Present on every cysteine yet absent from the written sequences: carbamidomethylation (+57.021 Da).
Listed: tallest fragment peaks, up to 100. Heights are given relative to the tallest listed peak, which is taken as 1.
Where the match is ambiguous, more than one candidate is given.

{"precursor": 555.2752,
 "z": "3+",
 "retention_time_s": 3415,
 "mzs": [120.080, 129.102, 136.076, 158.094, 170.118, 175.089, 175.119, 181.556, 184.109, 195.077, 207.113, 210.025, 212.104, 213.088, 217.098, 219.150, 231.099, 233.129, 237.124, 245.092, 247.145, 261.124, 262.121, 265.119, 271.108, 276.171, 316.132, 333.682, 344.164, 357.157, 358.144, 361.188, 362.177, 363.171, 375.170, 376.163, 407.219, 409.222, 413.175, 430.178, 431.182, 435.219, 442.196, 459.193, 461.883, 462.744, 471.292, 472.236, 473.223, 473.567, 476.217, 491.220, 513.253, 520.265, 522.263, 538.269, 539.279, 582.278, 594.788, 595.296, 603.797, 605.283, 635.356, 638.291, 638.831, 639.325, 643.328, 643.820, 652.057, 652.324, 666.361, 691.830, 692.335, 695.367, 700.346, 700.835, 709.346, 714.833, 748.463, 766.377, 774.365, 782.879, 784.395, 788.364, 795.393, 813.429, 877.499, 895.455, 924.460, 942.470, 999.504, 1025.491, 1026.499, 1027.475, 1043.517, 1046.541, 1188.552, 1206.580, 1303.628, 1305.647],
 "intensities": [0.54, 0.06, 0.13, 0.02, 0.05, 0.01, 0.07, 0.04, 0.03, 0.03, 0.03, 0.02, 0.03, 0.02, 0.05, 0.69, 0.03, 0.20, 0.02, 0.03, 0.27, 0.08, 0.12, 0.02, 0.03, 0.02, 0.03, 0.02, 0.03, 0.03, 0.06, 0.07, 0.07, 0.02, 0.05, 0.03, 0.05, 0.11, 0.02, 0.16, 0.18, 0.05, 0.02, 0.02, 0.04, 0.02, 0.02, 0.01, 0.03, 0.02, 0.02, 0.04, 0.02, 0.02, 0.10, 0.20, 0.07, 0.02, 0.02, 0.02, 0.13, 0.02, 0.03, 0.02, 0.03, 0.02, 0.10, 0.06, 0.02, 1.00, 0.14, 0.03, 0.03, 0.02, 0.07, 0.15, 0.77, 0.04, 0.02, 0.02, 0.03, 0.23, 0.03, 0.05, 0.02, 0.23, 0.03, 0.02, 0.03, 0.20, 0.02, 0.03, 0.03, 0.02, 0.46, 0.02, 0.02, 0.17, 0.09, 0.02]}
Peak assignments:
m/z 175.119: y1
m/z 409.222: y3
m/z 538.269: y4
m/z 666.361: y5
m/z 333.682: y5^2+
m/z 813.429: y6
m/z 407.219: y6^2+
m/z 942.470: y7
m/z 1043.517: y8
m/z 522.263: y8^2+
m/z 1206.580: y9
m/z 603.797: y9^2+
m/z 1303.628: y10
m/z 652.324: y10^2+
m/z 435.219: y10^3+
m/z 709.346: y11^2+
m/z 782.879: y12^2+
m/z 247.145: b2
m/z 361.188: b3
m/z 158.094: y1-NH3
m/z 261.124: y4-NH3^2+
m/z 924.460: y7-H2O
m/z 1025.491: y8-H2O
m/z 1026.499: y8-NH3
m/z 513.253: y8-H2O^2+
m/z 1188.552: y9-H2O
m/z 594.788: y9-H2O^2+
m/z 700.346: y11-H2O^2+
m/z 700.835: y11-NH3^2+
m/z 774.365: y12-NH3^2+
m/z 344.164: b3-NH3
m/z 219.150: a2
m/z 184.109: internal NP-CO
m/z 212.104: internal NP
m/z 213.088: internal TE-H2O
m/z 231.099: internal TE
m/z 237.124: internal YT-CO
m/z 262.121: internal FN
m/z 265.119: internal YT
m/z 276.171: internal FK
m/z 375.170: internal NPY
m/z 476.217: internal NPYT
m/z 766.377: internal PYTEFK
m/z 120.080: imm(F)
m/z 136.076: imm(Y)
Top candidate: VFNPYTEFKEFSR
Confidence: 0.99
Modifications: none; Molecular formula: C79H110N18O22; Calculated monoisotopic mass: 1662.8042 Da; Mass error: -0.3 ppm; Share of listed intensity explained: 76%; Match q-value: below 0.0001; Protein match: EF-hand domain-containing protein D2 (EFHD2, Q96C19); Residues: 79-91; Organism: Homo sapiens; Observed mass: 1662.804 Da; Order not fixed by the main ion series: F11-S12

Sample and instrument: Derived from Homo sapiens. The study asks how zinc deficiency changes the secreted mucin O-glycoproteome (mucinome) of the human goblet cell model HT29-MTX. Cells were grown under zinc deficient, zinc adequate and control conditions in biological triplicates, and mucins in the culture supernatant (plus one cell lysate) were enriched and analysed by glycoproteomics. Enzyme used for proteolysis: trypsin. Fragment spectra were generated by HCD and measured on Orbitrap Eclipse.